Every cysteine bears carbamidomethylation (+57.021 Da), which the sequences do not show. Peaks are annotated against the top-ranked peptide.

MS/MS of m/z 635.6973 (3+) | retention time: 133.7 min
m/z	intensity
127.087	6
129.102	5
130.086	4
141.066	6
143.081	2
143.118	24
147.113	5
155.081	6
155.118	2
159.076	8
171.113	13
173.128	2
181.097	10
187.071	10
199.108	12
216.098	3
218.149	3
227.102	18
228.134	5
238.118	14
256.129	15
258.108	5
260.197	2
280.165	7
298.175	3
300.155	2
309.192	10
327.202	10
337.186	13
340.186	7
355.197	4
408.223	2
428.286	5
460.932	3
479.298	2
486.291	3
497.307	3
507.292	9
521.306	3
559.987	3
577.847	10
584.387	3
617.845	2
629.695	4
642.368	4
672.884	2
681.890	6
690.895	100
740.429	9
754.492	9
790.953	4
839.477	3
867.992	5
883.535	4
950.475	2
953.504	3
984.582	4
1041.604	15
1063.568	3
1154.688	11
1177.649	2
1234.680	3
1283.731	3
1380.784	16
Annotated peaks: y1 +K = 147.11, y2 +A = 218.15, y4 +PL = 428.29, y5 +R = 584.39, y7 +GL = 754.49, y8 +E = 883.54, y9 +T = 984.58, y10 +G = 1041.60, y10^2 = 521.31, y11 +L = 1154.69, y11^2 = 577.85, y12 +E = 1283.73, y12^2 = 642.37, y13 +P = 1380.78, y13^2 = 690.90, y14^2 +V = 740.43, y15^2 +T = 790.95, y16^2 +P = 839.48, y16^3 = 559.99, y17^2 +G = 867.99, b2 +GL = 171.11, b3 +G = 228.13, y1-H2O = 129.10, y1-NH3 = 130.09, y13-H2O^2 = 681.89, b5-H2O = 408.22, b6-H2O = 507.29, a2 = 143.12, precursor-H2O^3 = 629.70, GP-CO internal = 127.09, GT-H2O internal = 141.07, GP internal = 155.08, GT internal = 159.08, PT-H2O internal = 181.10, EG internal = 187.07, PT internal = 199.11, PE internal = 227.10, GPT-H2O internal = 238.12, GPT internal = 256.13, PTV-H2O internal = 280.17, PTV internal = 298.18, ELG internal = 300.16, PEL internal = 340.19, GPTV internal = 355.20
Leading candidate: GLGPTVPELGTEGLRPLAK
Confidence: 99%
Not ruled out: n/a
Modified residues: none; Elemental formula: C85H145N23O26; Precursor error: -1.6 ppm; Cleavages seen: 15 of 18; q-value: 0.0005; Measured neutral mass: 1904.070 Da; Specificity: one end was not made by the enzyme; Stretches of unproven order: G1-L2, G13-L14, P16-L17

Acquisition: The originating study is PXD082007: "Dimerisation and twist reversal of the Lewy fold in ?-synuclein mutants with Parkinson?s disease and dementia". The sample comes from Homo sapiens. Experimental condition: material: brain; extract: sarkosyl-insoluble fraction; clinical group: Parkinson's disease; method: label-free LC-MS/MS, Q Exactive Plus. The proteins underwent trypsin digestion. The experiment used HCD for fragmentation.